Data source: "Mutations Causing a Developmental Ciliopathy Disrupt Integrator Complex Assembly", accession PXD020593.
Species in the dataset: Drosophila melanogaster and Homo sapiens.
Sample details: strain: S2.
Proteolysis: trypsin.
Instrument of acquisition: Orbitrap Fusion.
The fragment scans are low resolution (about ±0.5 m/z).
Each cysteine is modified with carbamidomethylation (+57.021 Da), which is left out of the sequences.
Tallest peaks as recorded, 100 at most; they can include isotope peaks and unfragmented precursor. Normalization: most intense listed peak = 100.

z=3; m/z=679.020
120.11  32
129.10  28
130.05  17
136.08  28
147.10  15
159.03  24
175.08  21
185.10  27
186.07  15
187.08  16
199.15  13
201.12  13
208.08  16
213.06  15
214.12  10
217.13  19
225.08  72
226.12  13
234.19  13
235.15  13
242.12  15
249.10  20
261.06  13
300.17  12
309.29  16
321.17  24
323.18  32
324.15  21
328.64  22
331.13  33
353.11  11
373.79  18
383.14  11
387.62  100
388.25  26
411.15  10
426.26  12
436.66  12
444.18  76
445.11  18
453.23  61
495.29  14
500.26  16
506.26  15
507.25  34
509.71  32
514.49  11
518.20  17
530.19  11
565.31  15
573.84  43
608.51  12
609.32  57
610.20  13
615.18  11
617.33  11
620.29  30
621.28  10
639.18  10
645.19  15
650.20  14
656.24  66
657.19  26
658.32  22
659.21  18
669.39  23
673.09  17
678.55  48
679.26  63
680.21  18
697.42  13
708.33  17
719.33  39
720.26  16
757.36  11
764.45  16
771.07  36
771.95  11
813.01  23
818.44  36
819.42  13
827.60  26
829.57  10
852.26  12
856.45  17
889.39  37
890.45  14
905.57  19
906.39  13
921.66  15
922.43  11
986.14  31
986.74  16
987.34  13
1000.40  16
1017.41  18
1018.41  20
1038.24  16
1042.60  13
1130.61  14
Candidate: SHVSPHEMLQAVVLWSSK
Posterior probability: 99%
Matched intensity: 39%
Source protein: Ubiquitin carboxyl-terminal hydrolase 39 (Usp39, Q9VWP1)
Organism: Drosophila melanogaster
Precursor neutral mass: 2034.038 Da
Annotation:
387.62 b7++
225.08 b2+
453.23 b8++
609.32 b11++
573.84 b10++
719.33 y6+
889.39 y8+
818.44 y7+
507.25 y4+
509.71 b9++ or y9++
323.18 b6++
620.29 y5+
129.10 y1-H2O+
159.03 imm. W
321.17 y3+
813.01 y14++
1018.41 b9+
856.45 y15++
708.33 b13++
764.45 y13++
720.26 y6+ M+1
147.10 y1+
645.19 b6+
1130.61 y10+
890.45 y8+ M+1
234.19 y2+
819.42 y7+ M+1
383.14 a4+ or b10+++
411.15 b4+
621.28 y5+ M+1